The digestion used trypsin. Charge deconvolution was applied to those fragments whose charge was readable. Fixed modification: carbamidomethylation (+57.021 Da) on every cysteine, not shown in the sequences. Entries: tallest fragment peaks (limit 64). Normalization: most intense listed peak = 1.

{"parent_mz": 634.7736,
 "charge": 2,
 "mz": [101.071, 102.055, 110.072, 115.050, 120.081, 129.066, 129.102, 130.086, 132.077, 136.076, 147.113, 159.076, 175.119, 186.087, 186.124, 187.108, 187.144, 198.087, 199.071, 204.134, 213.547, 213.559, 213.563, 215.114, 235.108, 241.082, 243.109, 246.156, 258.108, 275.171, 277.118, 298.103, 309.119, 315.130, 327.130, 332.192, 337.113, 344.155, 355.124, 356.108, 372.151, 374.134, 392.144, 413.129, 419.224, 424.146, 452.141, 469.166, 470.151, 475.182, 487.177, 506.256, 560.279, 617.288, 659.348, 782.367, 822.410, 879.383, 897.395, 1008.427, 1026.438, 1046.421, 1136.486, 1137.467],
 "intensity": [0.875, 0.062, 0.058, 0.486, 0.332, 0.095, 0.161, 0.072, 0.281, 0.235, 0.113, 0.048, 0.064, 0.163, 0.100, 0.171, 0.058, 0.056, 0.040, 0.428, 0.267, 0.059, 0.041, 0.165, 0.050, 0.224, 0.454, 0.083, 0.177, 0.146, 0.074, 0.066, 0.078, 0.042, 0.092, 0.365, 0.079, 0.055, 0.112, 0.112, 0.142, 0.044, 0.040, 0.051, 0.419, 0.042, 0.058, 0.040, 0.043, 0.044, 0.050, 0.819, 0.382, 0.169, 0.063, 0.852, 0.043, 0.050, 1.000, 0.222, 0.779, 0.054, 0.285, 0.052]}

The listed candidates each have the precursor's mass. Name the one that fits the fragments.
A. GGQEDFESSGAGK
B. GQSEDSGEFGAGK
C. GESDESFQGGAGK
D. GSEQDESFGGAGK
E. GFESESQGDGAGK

Pick A, GGQEDFESSGAGK.

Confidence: 99%
Interpreted peaks: imm Q at 101.071, imm E at 102.055, b2 at 115.050, imm F at 120.081, internal GA at 129.066, y1-H2O at 129.102, y1-NH3 at 130.086, y1 at 147.113, internal GQ at 186.087, y2-H2O at 186.124, y2-NH3 at 187.108, y2 at 204.134, a3 at 215.114, b3 at 243.109, internal QE at 258.108, y3 at 275.171, internal FE at 277.118, internal GQE at 315.130, y4 at 332.192, a4 at 344.155, b4-NH3 at 355.124, b4 at 372.151, internal EDF-H2O at 374.134, internal EDF at 392.144, y5 at 419.224, b5-H2O at 469.166, b5-NH3 at 470.151, b5 at 487.177, y6 at 506.256, y7-H2O at 617.288, y8 at 782.367, y9-H2O at 879.383, y9 at 897.395, y10-H2O at 1008.427, y10 at 1026.438, y11-H2O at 1136.486, y11-NH3 at 1137.467